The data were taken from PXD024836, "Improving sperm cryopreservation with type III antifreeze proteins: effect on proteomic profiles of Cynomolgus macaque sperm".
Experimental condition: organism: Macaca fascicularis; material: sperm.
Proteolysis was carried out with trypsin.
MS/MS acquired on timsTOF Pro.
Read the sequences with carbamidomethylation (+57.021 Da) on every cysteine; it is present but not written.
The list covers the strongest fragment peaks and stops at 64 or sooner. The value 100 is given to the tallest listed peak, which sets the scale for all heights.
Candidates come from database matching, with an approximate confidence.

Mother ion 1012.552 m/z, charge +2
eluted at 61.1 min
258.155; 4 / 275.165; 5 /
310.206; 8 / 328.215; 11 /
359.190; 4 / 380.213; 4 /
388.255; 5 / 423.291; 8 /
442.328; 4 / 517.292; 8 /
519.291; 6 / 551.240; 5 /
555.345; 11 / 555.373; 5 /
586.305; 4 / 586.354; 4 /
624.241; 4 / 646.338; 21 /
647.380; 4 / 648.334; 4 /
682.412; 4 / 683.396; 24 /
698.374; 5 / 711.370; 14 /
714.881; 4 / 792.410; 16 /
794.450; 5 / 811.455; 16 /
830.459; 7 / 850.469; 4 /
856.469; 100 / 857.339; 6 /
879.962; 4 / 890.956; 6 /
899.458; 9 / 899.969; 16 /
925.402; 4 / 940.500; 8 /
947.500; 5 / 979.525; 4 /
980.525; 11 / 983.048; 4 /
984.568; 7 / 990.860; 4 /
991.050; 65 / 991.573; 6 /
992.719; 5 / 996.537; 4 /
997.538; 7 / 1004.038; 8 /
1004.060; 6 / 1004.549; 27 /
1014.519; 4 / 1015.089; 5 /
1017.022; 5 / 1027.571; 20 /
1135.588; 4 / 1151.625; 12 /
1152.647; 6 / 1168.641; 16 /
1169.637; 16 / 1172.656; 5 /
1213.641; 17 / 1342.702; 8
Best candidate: LITINQQWK[Carbamyl]PIEELQK
Match confidence: good, 90%
Lower-ranked matches: n/a
Molecular formula: C92H150N24O27; Theoretical neutral mass: 2023.1102 Da; Intensity explained: 55%; Bond coverage: 12 of 15; Neutral mass: 2023.089 Da
Fragment annotation:
- 275.165: y2
- 388.255: y3
- 517.292: y4
- 646.338: y5
- 856.469: y7
- 1027.571: y8
- 1213.641: y9
- 792.410: y12^2
- 899.458: y14^2
- 328.215: b3
- 555.345: b5
- 683.396: b6
- 811.455: b7
- 997.538: b8
- 1168.641: b9
- 890.956: y14-17^2
- 947.500: y15-17^2
- 310.206: b3-18
- 423.291: b4-18
- 794.450: b7-17
- 979.525: b8-18
- 980.525: b8-17
- 1151.625: b9-17
- 1004.060: precursor-17^2
- 1169.637: b9 iso1